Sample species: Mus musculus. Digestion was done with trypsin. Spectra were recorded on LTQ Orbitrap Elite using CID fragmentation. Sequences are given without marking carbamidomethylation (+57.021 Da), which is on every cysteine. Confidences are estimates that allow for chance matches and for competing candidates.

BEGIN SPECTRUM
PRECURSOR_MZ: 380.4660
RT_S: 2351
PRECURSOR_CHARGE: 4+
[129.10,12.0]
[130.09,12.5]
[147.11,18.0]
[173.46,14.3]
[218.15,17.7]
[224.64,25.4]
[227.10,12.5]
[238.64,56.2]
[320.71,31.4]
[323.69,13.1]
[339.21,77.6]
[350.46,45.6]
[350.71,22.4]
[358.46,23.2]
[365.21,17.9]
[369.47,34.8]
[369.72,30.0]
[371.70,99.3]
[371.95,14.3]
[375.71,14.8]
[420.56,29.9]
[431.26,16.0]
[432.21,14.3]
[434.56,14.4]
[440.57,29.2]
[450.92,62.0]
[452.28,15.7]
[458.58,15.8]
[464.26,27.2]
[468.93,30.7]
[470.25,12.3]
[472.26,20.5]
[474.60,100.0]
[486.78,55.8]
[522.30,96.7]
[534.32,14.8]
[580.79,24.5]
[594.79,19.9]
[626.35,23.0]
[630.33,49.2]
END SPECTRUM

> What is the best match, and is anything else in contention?
* PAVAHAAEREQVIK: 99%

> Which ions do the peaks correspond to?
129.10 y1-H2O, 130.09 y1-NH3, 147.11 y1, 238.64 b5^2, 339.21 b4, 420.56 b12^3, 450.92 y12^3, 474.60 y13^3, 486.78 y8^2, 522.30 y9^2, 580.79 b11^2, 626.35 y11^2, 630.33 b12^2

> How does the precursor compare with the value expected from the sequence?
A theoretical m/z of 380.4651 puts the error at +2.3 ppm.